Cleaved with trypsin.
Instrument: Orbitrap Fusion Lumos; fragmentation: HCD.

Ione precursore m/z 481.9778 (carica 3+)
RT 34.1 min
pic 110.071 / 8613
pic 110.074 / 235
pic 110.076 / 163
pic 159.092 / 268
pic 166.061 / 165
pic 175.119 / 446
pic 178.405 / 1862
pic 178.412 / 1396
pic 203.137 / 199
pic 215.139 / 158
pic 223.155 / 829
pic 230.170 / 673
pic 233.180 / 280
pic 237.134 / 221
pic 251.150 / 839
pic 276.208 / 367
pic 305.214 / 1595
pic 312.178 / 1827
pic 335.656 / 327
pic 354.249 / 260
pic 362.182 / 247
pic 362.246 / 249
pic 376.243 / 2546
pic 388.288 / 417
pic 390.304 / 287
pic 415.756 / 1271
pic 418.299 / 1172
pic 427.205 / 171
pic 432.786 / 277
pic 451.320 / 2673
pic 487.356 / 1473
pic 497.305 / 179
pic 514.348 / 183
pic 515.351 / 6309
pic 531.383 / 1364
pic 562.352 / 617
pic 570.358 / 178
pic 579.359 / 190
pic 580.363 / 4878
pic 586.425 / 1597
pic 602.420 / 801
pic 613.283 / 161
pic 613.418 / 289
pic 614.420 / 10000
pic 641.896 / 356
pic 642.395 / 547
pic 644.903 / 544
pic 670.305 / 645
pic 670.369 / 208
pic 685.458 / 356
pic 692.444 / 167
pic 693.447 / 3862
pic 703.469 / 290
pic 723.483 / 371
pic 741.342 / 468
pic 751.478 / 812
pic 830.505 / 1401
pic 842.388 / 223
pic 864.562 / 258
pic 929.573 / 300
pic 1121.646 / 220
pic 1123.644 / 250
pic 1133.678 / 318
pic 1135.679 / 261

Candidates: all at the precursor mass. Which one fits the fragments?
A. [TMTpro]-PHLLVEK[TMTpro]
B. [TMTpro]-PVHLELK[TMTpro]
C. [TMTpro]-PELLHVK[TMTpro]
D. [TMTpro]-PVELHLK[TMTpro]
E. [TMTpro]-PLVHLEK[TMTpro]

E fits best. b and y ions with a match: 5 for A, 5 for B, 2 for C, 2 for D and 13 for E.

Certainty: near certain
Fragment annotation: {"b3": 614.420, "H immonium": 110.071, "b2": 515.351, "y2": 580.363, "y3": 693.447, "y1": 451.320, "b4 2+": 376.243, "a3": 586.425, "whole tag": 305.214, "a2": 487.356, "y4": 830.505, "y4 2+": 415.756, "int HL": 251.150, "int HL-CO": 223.155, "b4": 751.478, "y2-H2O": 562.352, "a4": 723.483, "y5": 929.573, "b5 2+": 432.786, "b5": 864.562, "int VH": 237.134, "b6 2+": 497.305}